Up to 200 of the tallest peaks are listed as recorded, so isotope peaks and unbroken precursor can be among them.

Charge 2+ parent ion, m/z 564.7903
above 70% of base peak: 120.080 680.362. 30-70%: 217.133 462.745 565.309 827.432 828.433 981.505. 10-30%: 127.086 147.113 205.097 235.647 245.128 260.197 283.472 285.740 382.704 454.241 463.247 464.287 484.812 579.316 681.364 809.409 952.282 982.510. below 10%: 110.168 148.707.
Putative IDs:
#1 FGPFTDGFIK | near certain, 99%
Mods: none
Calculated mass: 1127.5651 Da
Precursor error: +0.8 ppm
Explained intensity: 78%
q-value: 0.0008
Protein: ornithine aminotransferase (Fjoh_4657, A5FAX1)
Peptide ends: one end was not made by the enzyme
Order taken from the database: G7-F8
Annotation: {"120.080": "Imm-F", "680.362": "y6", "462.745": "y8++", "828.433": "y7 13C", "827.432": "y7", "217.133": "int(PF-CO)", "981.505": "y9", "463.247": "y8++ 13C", "464.287": "y4", "681.364": "y6 13C", "147.113": "y1", "260.197": "y2", "982.510": "y9 13C", "245.128": "int(PF)", "205.097": "b2", "579.316": "y5"}

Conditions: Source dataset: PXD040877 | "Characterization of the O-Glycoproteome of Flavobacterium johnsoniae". Organism of origin: Flavobacterium johnsoniae UW101. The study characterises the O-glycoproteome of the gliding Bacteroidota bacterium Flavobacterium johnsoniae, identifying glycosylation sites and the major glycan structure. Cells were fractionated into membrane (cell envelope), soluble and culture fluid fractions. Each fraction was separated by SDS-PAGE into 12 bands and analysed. Experimental condition: strain: UW101; extract: SDS-PAGE gel bands, trypsin digest. Digestion of the proteins employed trypsin. Acquired on Orbitrap Fusion Lumos.